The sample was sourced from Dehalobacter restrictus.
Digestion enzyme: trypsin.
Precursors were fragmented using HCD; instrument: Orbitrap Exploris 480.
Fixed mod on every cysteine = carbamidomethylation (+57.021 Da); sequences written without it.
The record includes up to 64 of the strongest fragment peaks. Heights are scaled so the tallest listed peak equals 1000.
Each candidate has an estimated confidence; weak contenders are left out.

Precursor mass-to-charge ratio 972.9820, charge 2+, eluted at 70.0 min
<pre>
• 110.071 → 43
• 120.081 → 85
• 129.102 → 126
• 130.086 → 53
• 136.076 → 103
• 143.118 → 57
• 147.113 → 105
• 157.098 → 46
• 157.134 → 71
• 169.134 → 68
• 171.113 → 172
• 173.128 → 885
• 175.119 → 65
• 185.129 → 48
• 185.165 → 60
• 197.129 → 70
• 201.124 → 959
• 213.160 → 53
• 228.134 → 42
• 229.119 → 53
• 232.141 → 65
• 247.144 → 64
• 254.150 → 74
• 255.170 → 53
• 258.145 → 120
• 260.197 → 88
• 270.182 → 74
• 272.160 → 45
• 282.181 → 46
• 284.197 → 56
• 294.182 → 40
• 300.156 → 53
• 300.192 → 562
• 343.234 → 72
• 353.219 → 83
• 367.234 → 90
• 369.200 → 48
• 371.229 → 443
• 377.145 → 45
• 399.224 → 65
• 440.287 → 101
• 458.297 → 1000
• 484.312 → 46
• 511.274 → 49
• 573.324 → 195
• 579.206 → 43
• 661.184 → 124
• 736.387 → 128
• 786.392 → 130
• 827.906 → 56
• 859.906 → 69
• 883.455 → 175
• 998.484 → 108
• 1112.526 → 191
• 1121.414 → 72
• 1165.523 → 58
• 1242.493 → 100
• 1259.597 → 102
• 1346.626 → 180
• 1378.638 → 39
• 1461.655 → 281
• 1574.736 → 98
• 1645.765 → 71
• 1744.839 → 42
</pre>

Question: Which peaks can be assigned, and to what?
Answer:
  147.113 y1 +K
  260.197 y2 +I
  458.297 y4 +PT
  573.324 y5 +D
  736.387 y6 +Y
  883.455 y7 +F
  998.484 y8 +D
  1112.526 y9 +N
  1259.597 y10 +F
  1346.626 y11 +S
  1461.655 y12 +D
  1574.736 y13 +I
  1645.765 y14 +A
  1744.839 y15 +V
  201.124 b2 +TV
  300.192 b3 +V
  371.229 b4 +A
  484.312 b5 +I
  129.102 y1-H2O
  130.086 y1-NH3
  343.234 y3-H2O
  440.287 y4-H2O
  282.181 b3-H2O
  353.219 b4-H2O
  173.128 a2
  143.118 int VA-CO
  157.134 int AI-CO
  171.113 int VA
  185.129 int AI
  229.119 int ID
  270.182 int VVA
  284.197 int VAI
  300.156 int AID
  377.145 int FND
  399.224 int VAID
  120.081 F immonium
  136.076 Y immonium

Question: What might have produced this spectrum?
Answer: TVVAIDSFNDFYDPTIK
ID confidence: high, 99%
Alternatives: none in contention

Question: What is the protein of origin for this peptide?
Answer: SDR family NAD(P)-dependent oxidoreductase (GQ588_09950, A0A857DKN3), residues 25 to 41.